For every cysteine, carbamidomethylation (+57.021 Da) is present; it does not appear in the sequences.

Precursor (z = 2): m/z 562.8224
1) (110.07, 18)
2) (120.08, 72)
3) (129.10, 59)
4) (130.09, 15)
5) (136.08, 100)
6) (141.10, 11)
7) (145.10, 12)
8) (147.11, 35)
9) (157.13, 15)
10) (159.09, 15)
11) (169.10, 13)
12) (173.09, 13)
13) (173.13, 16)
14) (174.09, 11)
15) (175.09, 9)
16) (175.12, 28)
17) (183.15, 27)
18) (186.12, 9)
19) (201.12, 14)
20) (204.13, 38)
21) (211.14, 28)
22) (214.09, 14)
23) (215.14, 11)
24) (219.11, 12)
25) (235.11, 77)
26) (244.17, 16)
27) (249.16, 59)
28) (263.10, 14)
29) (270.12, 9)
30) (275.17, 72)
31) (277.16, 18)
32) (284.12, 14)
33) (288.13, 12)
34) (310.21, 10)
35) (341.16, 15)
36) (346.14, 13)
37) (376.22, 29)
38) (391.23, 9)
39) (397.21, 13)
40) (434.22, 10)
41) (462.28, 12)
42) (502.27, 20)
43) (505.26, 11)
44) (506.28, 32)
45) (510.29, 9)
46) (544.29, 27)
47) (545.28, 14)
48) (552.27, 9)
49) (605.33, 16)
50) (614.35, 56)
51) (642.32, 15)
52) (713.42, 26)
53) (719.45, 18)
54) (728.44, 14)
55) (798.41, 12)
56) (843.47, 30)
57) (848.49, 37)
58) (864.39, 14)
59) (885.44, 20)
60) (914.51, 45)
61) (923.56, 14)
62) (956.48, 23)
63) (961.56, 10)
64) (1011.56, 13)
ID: YLESIKFPK
Assignment confidence: 0.99
Other candidates: nothing close
Formula: C55H85N11O14
Calculated mass: 1123.6277 Da
Precursor error: +2.2 ppm
Cleavages seen: 5 of 8
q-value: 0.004
Order not fixed by the main ion series: Y1-L2, S4-K6
Peaks accounted for:
1) (110.07, 18) <unassigned>
2) (120.08, 72) <immonium F>
3) (129.10, 59) <y(1)-H2O>
4) (130.09, 15) <y(1)-NH3>
5) (136.08, 100) <immonium Y>
6) (141.10, 11) <unassigned>
7) (145.10, 12) <unassigned>
8) (147.11, 35) <y(1)>
9) (157.13, 15) <unassigned>
10) (159.09, 15) <unassigned>
11) (169.10, 13) <unassigned>
12) (173.09, 13) <unassigned>
13) (173.13, 16) <unassigned>
14) (174.09, 11) <unassigned>
15) (175.09, 9) <unassigned>
16) (175.12, 28) <unassigned>
17) (183.15, 27) <unassigned>
18) (186.12, 9) <unassigned>
19) (201.12, 14) <unassigned>
20) (204.13, 38) <unassigned>
21) (211.14, 28) <unassigned>
22) (214.09, 14) <unassigned>
23) (215.14, 11) <unassigned>
24) (219.11, 12) <unassigned>
25) (235.11, 77) <unassigned>
26) (244.17, 16) <y(2)>
27) (249.16, 59) <a(2)>
28) (263.10, 14) <unassigned>
29) (270.12, 9) <unassigned>
30) (275.17, 72) <unassigned>
31) (277.16, 18) <b(2)>
32) (284.12, 14) <unassigned>
33) (288.13, 12) <unassigned>
34) (310.21, 10) <unassigned>
35) (341.16, 15) <unassigned>
36) (346.14, 13) <unassigned>
37) (376.22, 29) <unassigned>
38) (391.23, 9) <y(3)>
39) (397.21, 13) <unassigned>
40) (434.22, 10) <unassigned>
41) (462.28, 12) <unassigned>
42) (502.27, 20) <unassigned>
43) (505.26, 11) <unassigned>
44) (506.28, 32) <unassigned>
45) (510.29, 9) <unassigned>
46) (544.29, 27) <unassigned>
47) (545.28, 14) <unassigned>
48) (552.27, 9) <unassigned>
49) (605.33, 16) <unassigned>
50) (614.35, 56) <unassigned>
51) (642.32, 15) <unassigned>
52) (713.42, 26) <unassigned>
53) (719.45, 18) <y(6)>
54) (728.44, 14) <unassigned>
55) (798.41, 12) <unassigned>
56) (843.47, 30) <unassigned>
57) (848.49, 37) <y(7)>
58) (864.39, 14) <unassigned>
59) (885.44, 20) <unassigned>
60) (914.51, 45) <unassigned>
61) (923.56, 14) <unassigned>
62) (956.48, 23) <unassigned>
63) (961.56, 10) <unassigned>
64) (1011.56, 13) <unassigned>

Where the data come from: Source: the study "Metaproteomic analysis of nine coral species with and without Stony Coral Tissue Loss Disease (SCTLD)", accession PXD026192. Experimental condition: organism: Meandrina meandrites; material: coral nubbin (tissue with skeleton). Cleaved with trypsin. Measured on Orbitrap Fusion Lumos.